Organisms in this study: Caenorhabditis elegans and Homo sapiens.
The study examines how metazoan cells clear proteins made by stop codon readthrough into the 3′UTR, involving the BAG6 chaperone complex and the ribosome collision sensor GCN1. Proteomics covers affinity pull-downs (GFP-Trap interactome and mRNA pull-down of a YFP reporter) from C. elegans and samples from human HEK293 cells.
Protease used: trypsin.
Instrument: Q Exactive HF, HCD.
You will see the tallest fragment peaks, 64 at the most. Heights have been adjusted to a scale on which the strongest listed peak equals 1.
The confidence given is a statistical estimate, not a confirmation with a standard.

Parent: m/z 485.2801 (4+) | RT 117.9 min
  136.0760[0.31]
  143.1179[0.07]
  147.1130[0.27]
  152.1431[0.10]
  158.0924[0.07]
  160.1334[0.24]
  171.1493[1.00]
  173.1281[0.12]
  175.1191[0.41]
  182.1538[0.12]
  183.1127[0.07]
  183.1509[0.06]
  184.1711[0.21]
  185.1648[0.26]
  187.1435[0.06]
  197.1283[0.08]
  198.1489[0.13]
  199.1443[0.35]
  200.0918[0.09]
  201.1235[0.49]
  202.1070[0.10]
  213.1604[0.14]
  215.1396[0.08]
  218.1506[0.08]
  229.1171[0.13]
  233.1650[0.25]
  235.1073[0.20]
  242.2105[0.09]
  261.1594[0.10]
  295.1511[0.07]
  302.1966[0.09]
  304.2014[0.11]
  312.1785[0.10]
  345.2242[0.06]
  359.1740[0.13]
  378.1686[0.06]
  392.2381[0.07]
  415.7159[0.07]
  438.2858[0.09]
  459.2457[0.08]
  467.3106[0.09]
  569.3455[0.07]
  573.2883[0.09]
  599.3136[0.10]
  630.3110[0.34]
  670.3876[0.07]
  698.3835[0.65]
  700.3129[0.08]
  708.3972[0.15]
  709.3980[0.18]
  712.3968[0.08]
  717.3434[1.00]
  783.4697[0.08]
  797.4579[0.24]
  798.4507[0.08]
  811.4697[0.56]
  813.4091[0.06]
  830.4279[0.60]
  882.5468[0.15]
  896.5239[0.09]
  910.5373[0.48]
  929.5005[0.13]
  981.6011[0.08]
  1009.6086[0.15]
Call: VVVLRAEEIVISGNFHR (0.99)
Mods: none
Molecular formula: C87H144N26O24
Monoisotopic mass: 1937.0847 Da
Error: +3.4 ppm
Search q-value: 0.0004
Protein match: Large ribosomal subunit protein uL13 (rpl-13A, Q27389)
Residues: 34-50
Organism: Caenorhabditis elegans
Residues the ladder does not order: V3-E8
Peak assignments:
158.09,y1-NH3
171.15,a2
175.12,y1
199.14,b2
295.15,y2-NH3
312.18,y2
359.17,y6++
415.72,y7++
459.25,y3
573.29,y4
630.31,y5
700.31,y6-NH3
717.34,y6
813.41,y7-NH3
830.43,y7
896.52,b8
929.50,y8
1009.61,b9